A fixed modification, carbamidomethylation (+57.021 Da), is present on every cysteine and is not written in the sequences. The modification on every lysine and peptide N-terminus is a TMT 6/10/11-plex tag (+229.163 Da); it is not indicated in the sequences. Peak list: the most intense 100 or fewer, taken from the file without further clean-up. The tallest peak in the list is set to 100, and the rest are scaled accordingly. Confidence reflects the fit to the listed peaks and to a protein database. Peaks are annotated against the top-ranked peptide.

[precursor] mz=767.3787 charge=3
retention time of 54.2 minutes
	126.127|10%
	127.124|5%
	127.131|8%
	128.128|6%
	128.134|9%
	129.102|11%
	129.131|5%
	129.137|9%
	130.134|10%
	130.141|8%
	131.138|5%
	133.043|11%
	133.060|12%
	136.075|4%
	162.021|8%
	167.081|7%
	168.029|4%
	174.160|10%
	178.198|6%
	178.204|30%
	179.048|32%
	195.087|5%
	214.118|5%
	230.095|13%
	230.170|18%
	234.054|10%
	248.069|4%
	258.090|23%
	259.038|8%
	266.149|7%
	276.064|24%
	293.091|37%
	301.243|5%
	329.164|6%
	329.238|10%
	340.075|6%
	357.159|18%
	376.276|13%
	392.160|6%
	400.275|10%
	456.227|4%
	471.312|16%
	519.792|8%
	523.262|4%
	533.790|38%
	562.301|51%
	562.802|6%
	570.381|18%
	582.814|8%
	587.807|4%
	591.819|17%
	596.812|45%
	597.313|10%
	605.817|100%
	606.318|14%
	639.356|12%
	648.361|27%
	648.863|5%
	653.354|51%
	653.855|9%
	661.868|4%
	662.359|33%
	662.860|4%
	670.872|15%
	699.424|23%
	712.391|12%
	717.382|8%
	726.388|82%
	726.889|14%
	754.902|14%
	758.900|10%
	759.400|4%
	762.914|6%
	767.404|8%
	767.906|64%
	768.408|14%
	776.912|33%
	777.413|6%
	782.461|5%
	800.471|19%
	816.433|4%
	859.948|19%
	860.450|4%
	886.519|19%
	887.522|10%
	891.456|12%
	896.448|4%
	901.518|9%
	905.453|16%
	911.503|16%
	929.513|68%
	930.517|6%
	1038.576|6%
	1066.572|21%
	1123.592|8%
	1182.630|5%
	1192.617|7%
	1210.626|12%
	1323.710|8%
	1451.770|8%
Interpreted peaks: y1 179.048 | y2 293.091 | y3 392.160 | b1 329.238 | b2 400.275 | b3 471.312 | b4 570.381 | b5 699.424 | b6 800.471 | b7 929.513 | b8 1066.572 | b8^2+ 533.790 | b9 1123.592 | b9^2+ 562.301 | b10 1210.626 | b10^2+ 605.817 | b11 1323.710 | b11^2+ 662.359 | b12 1451.770 | b12^2+ 726.388 | b13^2+ 776.912 | b15^2+ 905.453 | y2-NH3 276.064 | b6-H2O 782.461 | b7-H2O 911.503 | b10-H2O 1192.617 | b10-H2O^2+ 596.812 | b11-H2O^2+ 653.354 | b12-H2O^2+ 717.382 | b14-H2O^2+ 816.433 | b15-H2O^2+ 896.448 | a1 301.243 | a7 901.518 | a8 1038.576 | a10 1182.630 | internal HG 195.087 | internal VN 214.118 | internal PC-CO 230.095 | internal PC 258.090 | internal PCV 357.159 | internal PCVV 456.227 | imm C(cam) 133.043 | whole tag 230.170 | reporter 126.127 | reporter 127.124 | reporter 127.131 | reporter 128.128 | reporter 128.134 | reporter 129.131 | reporter 129.137 | reporter 130.134 | reporter 130.141 | reporter 131.138 | b9^2+ isotope 562.802 | b10-H2O^2+ isotope 597.313 | b10^2+ isotope 606.318 | b11-H2O^2+ isotope 653.855 | b11^2+ isotope 662.860 | b12^2+ isotope 726.889 | b13^2+ isotope 777.413 | b7 isotope 930.517
Peptide: VAAVETEHGSIQTPCVVNC, 0.99
Mass error: +0.1 ppm
Cleavages seen: 17 of 18
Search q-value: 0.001
Neutral mass: 2299.114 Da
Order not fixed by the main ion series: P14-C15

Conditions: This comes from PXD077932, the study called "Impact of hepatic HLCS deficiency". This one is from Mus musculus. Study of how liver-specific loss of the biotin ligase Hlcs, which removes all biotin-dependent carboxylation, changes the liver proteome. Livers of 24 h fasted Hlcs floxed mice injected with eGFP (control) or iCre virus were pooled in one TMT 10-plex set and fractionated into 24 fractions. Recorded for this sample: run type: fraction series; material: liver; genotype: Hlcs floxed; time: 24 h fasted; tmt mix: eGFP-injected control and iCre-injected Hlcs liver knockout; fraction: 18. Enzyme used for proteolysis: trypsin. The measurements used Orbitrap Fusion Lumos as the mass spectrometer and HCD for fragmentation.